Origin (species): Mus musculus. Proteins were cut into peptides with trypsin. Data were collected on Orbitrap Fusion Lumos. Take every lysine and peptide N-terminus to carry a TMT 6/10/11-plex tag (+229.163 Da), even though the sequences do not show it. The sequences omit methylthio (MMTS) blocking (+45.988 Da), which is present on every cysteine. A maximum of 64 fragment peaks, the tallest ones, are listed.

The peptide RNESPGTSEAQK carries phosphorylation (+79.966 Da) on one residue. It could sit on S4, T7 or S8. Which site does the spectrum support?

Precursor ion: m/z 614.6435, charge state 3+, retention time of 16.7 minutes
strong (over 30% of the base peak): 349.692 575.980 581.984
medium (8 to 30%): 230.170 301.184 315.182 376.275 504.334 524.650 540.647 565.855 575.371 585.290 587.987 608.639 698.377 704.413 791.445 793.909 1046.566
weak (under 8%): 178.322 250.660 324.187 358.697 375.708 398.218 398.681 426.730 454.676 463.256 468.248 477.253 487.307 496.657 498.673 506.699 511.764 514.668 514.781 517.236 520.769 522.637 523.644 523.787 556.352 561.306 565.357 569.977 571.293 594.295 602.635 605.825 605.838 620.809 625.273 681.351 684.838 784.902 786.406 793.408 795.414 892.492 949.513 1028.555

Checked against y8++ at 523.787, y6 at 892.492 and y8 at 1046.566: S4 fits, no fit for T7. There is a fit between y8++ at 523.787, y5 at 791.445 and y8 at 1046.566 and S4, and none between y8++ at 523.787, y5 at 791.445 and y8 at 1046.566 and S8. RNES[Phospho]PGTSEAQK, with S4 as the site.

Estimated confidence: high
Identified fragments: intact tag 230.170, b2++ 250.660, b3++ 315.182, b4-H3PO4++ 349.692, y1 376.275, b5-H3PO4++ 398.218, b4++ 398.681, b6-H3PO4++ 426.730, b7-H3PO4++ 477.253, y2-NH3 487.307, y2 504.334, y8-H2O++ 514.781, b7-H2O++ 517.236, b8-H3PO4++ 520.769, y8++ 523.787, y3 575.371, parent-H3PO4+++ 581.984, b9-H3PO4++ 585.290, parent-H2O+++ 608.639, b10-H3PO4++ 620.809, b9-H2O++ 625.273, b11-H3PO4++ 684.838, b4-H3PO4 698.377, y4 704.413, y5 791.445, y6 892.492, y7 949.513, y8-H2O 1028.555, y8 1046.566